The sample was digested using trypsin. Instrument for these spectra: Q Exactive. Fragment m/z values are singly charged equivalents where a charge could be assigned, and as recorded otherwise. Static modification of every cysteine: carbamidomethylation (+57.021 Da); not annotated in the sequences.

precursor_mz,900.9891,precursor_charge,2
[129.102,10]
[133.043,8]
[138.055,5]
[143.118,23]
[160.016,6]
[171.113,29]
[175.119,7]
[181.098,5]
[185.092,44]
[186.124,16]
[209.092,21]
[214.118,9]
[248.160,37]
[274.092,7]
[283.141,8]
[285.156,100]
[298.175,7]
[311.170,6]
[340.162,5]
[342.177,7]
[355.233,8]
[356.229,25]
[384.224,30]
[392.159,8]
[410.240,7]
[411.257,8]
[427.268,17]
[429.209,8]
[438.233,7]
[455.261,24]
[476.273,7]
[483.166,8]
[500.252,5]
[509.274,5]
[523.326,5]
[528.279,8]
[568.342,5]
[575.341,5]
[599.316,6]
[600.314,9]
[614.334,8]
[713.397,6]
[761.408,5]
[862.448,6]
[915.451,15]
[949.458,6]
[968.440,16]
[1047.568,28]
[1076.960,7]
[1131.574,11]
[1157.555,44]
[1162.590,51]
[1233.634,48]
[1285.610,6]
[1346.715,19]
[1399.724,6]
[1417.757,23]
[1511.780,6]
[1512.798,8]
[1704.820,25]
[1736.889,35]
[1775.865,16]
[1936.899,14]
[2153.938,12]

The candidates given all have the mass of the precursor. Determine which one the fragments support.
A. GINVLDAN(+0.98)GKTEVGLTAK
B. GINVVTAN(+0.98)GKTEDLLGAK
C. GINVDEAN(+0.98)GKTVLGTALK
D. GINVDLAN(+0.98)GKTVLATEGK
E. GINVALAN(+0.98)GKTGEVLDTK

The answer is GINVALAN(+0.98)GKTGEVLDTK, option E.

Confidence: 0.99
Labelled peaks: 285.156 b3 | 1162.590 y11 | 1233.634 y12 | 248.160 y2 | 384.224 b4 | 171.113 b2 | 1047.568 y10 | 356.229 a4 | 455.261 b5 | 1417.757 y14 | 143.118 a2 | 1346.715 y13 | 427.268 a5 | 186.124 internal GK | 129.102 y1-H2O | 214.118 internal NV | 355.233 internal VALA | 476.273 y4 | 438.233 b5-NH3 | 862.448 y8 | 575.341 y5 | 761.408 y7 | 568.342 b6